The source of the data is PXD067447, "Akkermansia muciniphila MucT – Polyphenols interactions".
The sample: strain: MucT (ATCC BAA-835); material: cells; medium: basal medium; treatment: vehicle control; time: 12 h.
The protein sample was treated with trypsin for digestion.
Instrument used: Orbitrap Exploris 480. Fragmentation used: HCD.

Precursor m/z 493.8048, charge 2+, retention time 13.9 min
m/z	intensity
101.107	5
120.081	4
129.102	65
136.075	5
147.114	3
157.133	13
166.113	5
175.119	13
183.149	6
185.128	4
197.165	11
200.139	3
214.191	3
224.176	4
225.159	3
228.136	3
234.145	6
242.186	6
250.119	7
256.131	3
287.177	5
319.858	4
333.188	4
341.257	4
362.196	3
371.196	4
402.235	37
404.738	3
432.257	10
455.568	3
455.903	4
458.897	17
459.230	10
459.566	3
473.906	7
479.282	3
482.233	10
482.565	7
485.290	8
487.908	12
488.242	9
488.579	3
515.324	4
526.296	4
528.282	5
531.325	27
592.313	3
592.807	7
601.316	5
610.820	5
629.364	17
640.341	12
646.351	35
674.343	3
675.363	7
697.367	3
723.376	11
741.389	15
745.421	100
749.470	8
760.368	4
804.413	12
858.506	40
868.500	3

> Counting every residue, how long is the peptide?
Length: 9 residues.

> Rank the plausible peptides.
{"KIVDVVSAR": "confident, 99%"}

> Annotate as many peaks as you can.
m/z 175.119: y1 +R
m/z 333.188: y3 +SA
m/z 432.257: y4 +V
m/z 531.325: y5 +V
m/z 646.351: y6 +D
m/z 745.421: y7 +V
m/z 858.506: y8 +I
m/z 242.186: b2 +KI
m/z 341.257: b3 +V
m/z 224.176: b2-H2O
m/z 225.159: b2-NH3
m/z 101.107: a1
m/z 214.191: a2
m/z 485.290: p-NH3 2+

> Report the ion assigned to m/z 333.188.
mz=333.188; ion=y3; description=the last 3 residues (SAR), charge 1+